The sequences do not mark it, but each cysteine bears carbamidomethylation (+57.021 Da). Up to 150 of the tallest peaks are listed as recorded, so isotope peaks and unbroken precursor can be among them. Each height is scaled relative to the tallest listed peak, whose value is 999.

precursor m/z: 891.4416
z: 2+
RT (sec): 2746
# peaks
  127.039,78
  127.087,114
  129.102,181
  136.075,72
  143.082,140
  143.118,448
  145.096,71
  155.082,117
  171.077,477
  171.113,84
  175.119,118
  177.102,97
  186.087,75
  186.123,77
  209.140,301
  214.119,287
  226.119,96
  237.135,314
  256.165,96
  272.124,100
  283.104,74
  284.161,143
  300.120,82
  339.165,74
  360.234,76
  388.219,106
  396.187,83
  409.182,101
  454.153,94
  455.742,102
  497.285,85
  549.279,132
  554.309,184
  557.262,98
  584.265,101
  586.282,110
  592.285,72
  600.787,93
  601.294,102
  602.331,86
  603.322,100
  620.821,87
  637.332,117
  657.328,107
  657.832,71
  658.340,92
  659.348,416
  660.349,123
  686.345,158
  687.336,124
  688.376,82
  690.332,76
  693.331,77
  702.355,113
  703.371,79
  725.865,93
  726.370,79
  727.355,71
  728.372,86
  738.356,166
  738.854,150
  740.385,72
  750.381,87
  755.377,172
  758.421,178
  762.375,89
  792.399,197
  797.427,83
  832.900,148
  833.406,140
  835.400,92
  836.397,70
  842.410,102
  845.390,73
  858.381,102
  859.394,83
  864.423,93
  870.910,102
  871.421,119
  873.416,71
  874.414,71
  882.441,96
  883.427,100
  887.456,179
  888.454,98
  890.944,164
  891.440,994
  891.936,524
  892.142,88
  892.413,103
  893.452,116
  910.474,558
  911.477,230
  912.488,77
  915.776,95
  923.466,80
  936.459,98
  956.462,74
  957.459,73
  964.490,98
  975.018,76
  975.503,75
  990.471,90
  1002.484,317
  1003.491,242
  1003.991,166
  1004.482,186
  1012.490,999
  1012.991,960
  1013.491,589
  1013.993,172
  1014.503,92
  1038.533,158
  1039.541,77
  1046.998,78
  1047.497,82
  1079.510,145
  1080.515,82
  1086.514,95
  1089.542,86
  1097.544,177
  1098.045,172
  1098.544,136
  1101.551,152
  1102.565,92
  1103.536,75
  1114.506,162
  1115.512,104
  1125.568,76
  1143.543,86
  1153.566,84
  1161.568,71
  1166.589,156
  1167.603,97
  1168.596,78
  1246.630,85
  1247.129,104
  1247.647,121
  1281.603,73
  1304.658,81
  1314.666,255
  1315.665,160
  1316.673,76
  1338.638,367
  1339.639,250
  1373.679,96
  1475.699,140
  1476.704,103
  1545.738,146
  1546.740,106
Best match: HVGDLGNVTADKDGVADV (high)
Modified residues: none
Molecular formula: C74H120N22O29
Calculated monoisotopic mass: 1780.8592 Da
Precursor mass error: +5.3 ppm
Bonds covered: 9 of 17
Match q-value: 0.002
Residues the ladder does not order: H1-V2, G3-D4, L5-N7, K12-G14, V15-D17
Peaks accounted for: 209.140 (a2) | 237.135 (b2) | 409.182 (b4) | 557.262 (y6-18) | 690.332 (b14^2) | 693.331 (b7) | 703.371 (y7) | 792.399 (b8) | 832.900 (b17^2) | 833.406 (b17^2 M+1) | 871.421 (y9-18) | 882.441 (parent-18^2) | 891.440 (parent^2) | 891.936 (parent^2 M+1) | 893.452 (b9) | 964.490 (b10) | 990.471 (y10) | 1079.510 (b11) | 1080.515 (b11 M+1) | 1089.542 (y11) | 1373.679 (y14) | 1545.738 (y16) | 1546.740 (y16 M+1)

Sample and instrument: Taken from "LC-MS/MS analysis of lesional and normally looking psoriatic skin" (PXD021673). Sample: Homo sapiens. Punch biopsies homogenised in liquid nitrogen, SDC lysis with TCEP/chloroacetamide, trypsin digestion, SDB-RPS StageTip cleanup; nano-LC on C18 column (55 min gradient), Q Exactive Plus DDA with HCD, label-free MaxQuant quantification. Conditions of this sample: material: healthy skin; clinical group: healthy volunteer. Protease: trypsin. Which fragmentation method? HCD.